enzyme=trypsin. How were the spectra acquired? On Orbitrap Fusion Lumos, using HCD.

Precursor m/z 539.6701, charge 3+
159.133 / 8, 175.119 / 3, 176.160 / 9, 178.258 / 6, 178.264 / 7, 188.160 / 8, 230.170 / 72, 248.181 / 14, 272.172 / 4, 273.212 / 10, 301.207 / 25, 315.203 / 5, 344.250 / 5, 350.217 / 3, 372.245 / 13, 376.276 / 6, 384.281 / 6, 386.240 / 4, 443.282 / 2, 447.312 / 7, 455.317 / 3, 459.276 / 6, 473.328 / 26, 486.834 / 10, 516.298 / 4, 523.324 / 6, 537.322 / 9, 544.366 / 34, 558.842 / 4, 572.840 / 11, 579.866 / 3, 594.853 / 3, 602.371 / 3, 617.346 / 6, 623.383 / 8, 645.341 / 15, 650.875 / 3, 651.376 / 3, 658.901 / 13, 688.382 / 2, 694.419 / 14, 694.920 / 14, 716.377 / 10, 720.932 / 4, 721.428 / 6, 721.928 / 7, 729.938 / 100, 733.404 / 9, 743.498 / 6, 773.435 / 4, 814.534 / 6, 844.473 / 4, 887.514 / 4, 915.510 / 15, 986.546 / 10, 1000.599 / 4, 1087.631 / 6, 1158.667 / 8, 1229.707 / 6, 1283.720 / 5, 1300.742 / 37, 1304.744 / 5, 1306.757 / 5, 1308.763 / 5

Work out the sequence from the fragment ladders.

Precursor: m/z 539.6701; charge: 3+; neutral mass: 1615.988 Da.

From a start of one proton (1.007), the b ions read from the N-terminal end:
b1 301.207: +300.200 = A with the terminal +229.16
b2 372.245: +71.038 = A
b3 459.276: +87.031 = S
b4 516.298: +57.022 = G
b5 645.341: +129.043 = E
b6 716.377: +71.036 = A
MH+ - H2O - last b ion: 882.61 = unidentified residues

Together the steps give [TMT6plex]-AASGEA[882.61 Da], with each open stretch written as its mass.

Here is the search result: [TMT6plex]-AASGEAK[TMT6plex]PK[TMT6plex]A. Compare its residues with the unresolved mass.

882.61 Da is K[TMT6plex]PK[TMT6plex]A, whose residues add up to 882.606.
Total: 1615.987 Da calculated, 1615.988 Da from the precursor.

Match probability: 0.99
What each peak is: 230.170: intact tag, 273.212: a1, 301.207: b1, 344.250: a2, 372.245: b2, 447.312: y2, 459.276: b3, 486.834: y5 2+, 516.298: b4, 537.322: b7 2+, 544.366: y3, 579.866: y7 2+, 617.346: a5, 623.383: y8 2+, 645.341: b5, 658.901: y9 2+, 688.382: a6, 716.377: b6